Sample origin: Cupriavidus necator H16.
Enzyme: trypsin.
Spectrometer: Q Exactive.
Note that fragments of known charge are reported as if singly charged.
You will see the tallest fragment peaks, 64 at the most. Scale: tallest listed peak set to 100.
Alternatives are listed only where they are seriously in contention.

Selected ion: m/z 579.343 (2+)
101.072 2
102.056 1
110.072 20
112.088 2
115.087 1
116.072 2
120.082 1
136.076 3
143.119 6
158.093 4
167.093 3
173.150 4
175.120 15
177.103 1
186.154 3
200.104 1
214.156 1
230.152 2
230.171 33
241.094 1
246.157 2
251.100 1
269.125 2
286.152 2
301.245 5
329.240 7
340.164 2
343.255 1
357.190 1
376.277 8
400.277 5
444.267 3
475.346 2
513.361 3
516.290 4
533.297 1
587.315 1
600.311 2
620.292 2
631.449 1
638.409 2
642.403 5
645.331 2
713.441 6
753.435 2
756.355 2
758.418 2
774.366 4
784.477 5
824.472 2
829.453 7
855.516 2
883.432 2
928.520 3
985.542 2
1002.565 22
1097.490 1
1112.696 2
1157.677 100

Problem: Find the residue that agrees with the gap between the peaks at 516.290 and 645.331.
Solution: The separation is 129.041, consistent with glutamate (E) at residue mass 129.043.

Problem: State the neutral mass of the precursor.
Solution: The value is 1156.671 Da, the product of (m/z − 1.00728) and 2.

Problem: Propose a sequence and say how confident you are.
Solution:
1. (tmt)-VAIEAAAQR - 99%

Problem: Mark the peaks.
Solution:
mz,ion
230.171,whole tag
175.120,y1
829.453,y8
329.240,b1
713.441,b5
642.403,b4
301.245,a1
784.477,b6
400.277,b2
158.093,y1-17
516.290,y5
513.361,b3
101.072,imm(Q)
855.516,b7
112.088,imm(R-17)
286.152,y2-17
758.418,y7
645.331,y6
102.056,imm(E)
357.190,y3-17

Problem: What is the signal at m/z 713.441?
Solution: Ion: b5. m/z: 713.441. Corresponds to the first 5 residues (VAIEA), charge 1+.

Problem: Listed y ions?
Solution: y1, y5, y6, y7 and y8.

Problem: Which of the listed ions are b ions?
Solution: b1, b2, b3, b4, b5, b6 and b7.